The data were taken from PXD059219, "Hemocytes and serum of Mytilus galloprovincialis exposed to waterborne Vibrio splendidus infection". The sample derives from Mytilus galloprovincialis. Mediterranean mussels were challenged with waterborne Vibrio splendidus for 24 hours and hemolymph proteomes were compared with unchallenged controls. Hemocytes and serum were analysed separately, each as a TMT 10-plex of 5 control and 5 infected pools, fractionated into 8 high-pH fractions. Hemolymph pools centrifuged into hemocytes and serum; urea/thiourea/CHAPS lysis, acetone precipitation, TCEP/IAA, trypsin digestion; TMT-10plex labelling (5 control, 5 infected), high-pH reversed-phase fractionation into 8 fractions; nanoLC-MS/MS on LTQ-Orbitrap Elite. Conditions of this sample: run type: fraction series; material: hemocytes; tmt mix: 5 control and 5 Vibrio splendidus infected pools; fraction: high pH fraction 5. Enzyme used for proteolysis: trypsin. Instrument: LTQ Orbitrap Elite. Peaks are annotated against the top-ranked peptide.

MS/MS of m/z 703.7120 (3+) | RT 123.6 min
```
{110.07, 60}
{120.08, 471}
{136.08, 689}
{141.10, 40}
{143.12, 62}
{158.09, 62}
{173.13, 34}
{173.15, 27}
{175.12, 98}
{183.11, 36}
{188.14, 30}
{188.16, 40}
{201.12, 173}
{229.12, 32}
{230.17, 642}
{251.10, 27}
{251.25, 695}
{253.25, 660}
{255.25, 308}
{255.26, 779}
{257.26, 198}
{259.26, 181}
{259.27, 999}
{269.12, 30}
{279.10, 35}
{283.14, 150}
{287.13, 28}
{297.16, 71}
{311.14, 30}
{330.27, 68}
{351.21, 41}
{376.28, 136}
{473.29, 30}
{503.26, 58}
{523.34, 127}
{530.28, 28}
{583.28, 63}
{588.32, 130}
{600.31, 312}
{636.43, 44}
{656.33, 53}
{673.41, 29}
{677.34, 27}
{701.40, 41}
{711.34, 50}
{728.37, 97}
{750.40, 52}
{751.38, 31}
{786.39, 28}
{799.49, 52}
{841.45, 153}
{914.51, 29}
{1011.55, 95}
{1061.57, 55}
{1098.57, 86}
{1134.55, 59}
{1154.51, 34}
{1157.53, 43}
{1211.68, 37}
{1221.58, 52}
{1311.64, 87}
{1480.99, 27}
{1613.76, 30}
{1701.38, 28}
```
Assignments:
m/z 175.12: y1
m/z 503.26: y4
m/z 600.31: y5
m/z 728.37: y6
m/z 841.45: y7
m/z 1211.68: y11
m/z 311.14: b2
m/z 1098.57: b7
m/z 158.09: y1-NH3
m/z 287.13: y2-NH3
m/z 583.28: y5-NH3
m/z 711.34: y6-NH3
m/z 283.14: a2
m/z 297.16: int(QPA)
m/z 588.32: int(DDK(+229.16))
m/z 673.41: int(DK(+229.16)LS)
m/z 701.40: int(DDK(+229.16)L)
m/z 751.38: int(YDDK(+229.16))
m/z 120.08: imm. F
m/z 136.08: imm. Y
m/z 230.17: cleaved tag
Shortlist: {"FYDDK(+229.16)LSGILQPAQER": "99%"}
Calculated mass: 2108.1105 Da; Mass error: +1.7 ppm; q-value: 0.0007; Order not shown by the fragments: F1-Y2, D3-K5, L6-S7, G8-I9, A13-E15